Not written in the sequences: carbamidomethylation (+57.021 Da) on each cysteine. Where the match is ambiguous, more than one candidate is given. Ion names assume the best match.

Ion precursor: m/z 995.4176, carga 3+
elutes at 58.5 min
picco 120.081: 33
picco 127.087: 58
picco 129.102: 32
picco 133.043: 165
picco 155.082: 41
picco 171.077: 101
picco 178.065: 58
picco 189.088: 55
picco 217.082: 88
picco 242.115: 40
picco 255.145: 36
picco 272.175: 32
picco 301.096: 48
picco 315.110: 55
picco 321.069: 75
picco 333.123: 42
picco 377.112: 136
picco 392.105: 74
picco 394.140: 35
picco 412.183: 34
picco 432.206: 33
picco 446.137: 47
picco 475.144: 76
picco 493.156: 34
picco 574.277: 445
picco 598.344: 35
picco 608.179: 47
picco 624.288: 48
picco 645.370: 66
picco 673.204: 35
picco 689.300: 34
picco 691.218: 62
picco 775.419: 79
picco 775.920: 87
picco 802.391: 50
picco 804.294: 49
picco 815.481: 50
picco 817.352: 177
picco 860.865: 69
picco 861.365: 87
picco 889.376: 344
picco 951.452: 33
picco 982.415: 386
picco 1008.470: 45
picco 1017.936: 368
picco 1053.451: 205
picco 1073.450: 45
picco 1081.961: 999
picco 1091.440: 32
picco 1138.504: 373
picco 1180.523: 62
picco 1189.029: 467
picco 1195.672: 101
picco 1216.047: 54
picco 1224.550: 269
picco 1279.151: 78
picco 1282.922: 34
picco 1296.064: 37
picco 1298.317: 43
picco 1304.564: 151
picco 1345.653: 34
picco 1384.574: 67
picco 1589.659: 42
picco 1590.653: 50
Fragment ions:
133.043,imm C(cam)
189.088,a2
217.082,b2
242.115,internal GSP
255.145,y2-17
272.175,y2
315.110,internal CAT-18
321.069,internal CC
333.123,internal CAT
377.112,b3
392.105,internal CCA
432.206,y3
493.156,internal CCAT
574.277,y5
608.179,b5
624.288,y10(2+)
689.300,y6
691.218,b6-18
802.391,y7
804.294,b7-18
817.352,y13(2+)
860.865,y14(2+)
861.365,y14(2+)+i
889.376,y15(2+)
982.415,y16(2+)
1017.936,y17(2+)
1053.451,y18(2+)
1073.450,y9-18
1081.961,y19(2+)
1138.504,y20(2+)
1180.523,y21-17(2+)
1189.029,y21(2+)
1216.047,y22-17(2+)
1224.550,y22(2+)
1296.064,y23-17(2+)
1304.564,y23(2+)
1384.574,y24(2+)
Possible sequences: {"SECCATLGAAWGSPCERCELDAACPR": "almost certain"}
Monoisotopic mass: 2983.2140 Da
Intensity explained: 80%
Backbone bonds with an ion: 18 of 25
Protein: Fibrillin-2 (Fbn2, Q61555)
Residues the ladder does not order: S1-E2, P14-E16, R17-E19, P25-R26

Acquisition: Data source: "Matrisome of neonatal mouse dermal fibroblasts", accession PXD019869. Sample origin: Mus musculus. Conditions of this sample: material: extracellular matrix deposited by neonatal dermal fibroblasts; genotype: wild type; extract: decellularized matrix, urea solubilized, deglycosylated, Lys-C/trypsin digest. Digestion of the proteins employed trypsin. Measurements were performed with LTQ Orbitrap Velos as the instrument.